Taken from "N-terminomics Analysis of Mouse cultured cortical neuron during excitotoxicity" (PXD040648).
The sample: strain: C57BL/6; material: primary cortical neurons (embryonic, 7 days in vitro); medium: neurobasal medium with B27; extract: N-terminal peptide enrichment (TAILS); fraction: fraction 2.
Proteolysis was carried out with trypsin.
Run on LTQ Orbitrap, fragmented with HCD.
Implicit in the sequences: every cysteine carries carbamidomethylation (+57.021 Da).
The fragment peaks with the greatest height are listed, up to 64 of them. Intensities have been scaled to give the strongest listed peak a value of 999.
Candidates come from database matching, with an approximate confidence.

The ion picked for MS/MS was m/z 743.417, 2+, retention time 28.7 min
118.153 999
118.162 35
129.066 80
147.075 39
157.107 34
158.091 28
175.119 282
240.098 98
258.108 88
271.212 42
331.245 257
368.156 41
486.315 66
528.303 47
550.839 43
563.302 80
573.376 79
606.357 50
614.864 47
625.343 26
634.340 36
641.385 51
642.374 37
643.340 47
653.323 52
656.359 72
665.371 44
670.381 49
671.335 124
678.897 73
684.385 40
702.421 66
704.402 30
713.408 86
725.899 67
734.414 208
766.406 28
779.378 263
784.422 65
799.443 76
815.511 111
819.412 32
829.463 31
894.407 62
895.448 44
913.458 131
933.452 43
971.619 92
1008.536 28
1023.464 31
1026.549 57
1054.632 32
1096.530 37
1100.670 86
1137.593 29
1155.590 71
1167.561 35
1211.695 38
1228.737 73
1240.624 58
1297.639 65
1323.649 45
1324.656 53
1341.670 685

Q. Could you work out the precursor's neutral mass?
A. M = (m/z − 1.00728) × 2 = 1484.819 Da.

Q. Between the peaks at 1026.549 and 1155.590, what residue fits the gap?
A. It works out to 129.041, which fits glutamate (E) (residue mass 129.043).

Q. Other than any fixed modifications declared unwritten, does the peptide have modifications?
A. The answer is yes: dimethylation on K5 and dimethylation on K10.

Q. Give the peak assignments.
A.
y1	175.119
y2	331.245
y4	573.376
y5	702.421
y6	815.511
y7	971.619
y7++	486.315
y8	1100.670
y8++	550.839
y9	1228.737
y9++	614.864
y10++	678.897
b2	258.108
b5	671.335
b6	784.422
b7	913.458
b8	1026.549
b9	1155.590
b10++	656.359
y1-H2O	157.107
y1-NH3	158.091
y9-NH3	1211.695
y9-NH3++	606.357
y10-NH3++	670.381
b2-H2O	240.098
b3-H2O	368.156
b5-H2O	653.323
b6-H2O	766.406
b7-H2O	895.448
b8-H2O	1008.536
b9-H2O	1137.593
a5	643.340
precursor-H2O++	734.414
internal EK[Dimethyl]LE	528.303

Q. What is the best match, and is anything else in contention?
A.
1) EQQEK[Dimethyl]LEIEK[Dimethyl]R, 0.90

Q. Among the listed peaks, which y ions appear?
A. y1, y2, y4, y5, y6, y7, y8, y9 and y10.

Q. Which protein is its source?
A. Kinesin-like protein KIF3B (Kif3b, Q61771), residues 416 to 426.